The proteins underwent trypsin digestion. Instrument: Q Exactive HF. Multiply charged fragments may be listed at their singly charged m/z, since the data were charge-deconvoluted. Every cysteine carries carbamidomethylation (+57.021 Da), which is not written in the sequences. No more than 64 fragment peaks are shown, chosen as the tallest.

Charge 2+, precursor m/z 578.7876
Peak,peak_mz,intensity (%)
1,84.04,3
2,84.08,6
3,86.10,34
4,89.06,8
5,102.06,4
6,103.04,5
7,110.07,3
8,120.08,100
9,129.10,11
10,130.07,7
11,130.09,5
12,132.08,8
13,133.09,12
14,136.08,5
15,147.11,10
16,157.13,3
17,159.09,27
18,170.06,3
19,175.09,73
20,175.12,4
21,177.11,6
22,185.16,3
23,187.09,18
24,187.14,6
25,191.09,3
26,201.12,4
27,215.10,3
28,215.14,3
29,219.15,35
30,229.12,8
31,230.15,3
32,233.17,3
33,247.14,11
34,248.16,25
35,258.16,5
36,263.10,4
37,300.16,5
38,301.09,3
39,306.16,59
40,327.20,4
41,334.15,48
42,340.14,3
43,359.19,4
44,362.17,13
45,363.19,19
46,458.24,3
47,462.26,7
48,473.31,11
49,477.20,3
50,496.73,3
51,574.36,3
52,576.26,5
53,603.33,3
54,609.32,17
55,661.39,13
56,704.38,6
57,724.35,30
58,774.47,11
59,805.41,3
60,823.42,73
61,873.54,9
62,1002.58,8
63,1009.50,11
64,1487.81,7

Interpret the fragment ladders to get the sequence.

The precursor ion at m/z 578.7876 carries charge 2+, so its neutral mass is 1155.561 Da.

y ladder as read from the C-terminus, with water plus a proton (19.018) as the base:
y1 147.11: +128.09 = K
y2 248.16: +101.05 = T
y3 363.19: +115.03 = D
y4 462.26: +99.07 = V
y5 609.32: +147.06 = F
y6 724.35: +115.03 = D
y7 823.42: +99.07 = V
y8 1009.50: +186.08 = W
What is left from the last y ion to MH+: 147.07 = F

The spectrum matches FWVDFVDTK, whose calculated mass is 1155.560 Da.

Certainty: almost certain
Peak annotations: 84.08 = immonium K-NH3, 120.08 = immonium F, 129.10 = y1-H2O, 130.09 = y1-NH3, 147.11 = y1, 159.09 = immonium W, 215.10 = int VD, 219.15 = int FV-CO, 230.15 = y2-H2O, 247.14 = int FV, 248.16 = y2, 263.10 = int DF, 306.16 = a2, 334.15 = b2, 362.17 = int VDF, 363.19 = y3, 462.26 = y4, 477.20 = int DFVD, 496.73 = y8-NH3 2+, 609.32 = y5, 724.35 = y6, 805.41 = y7-H2O, 823.42 = y7, 1009.50 = y8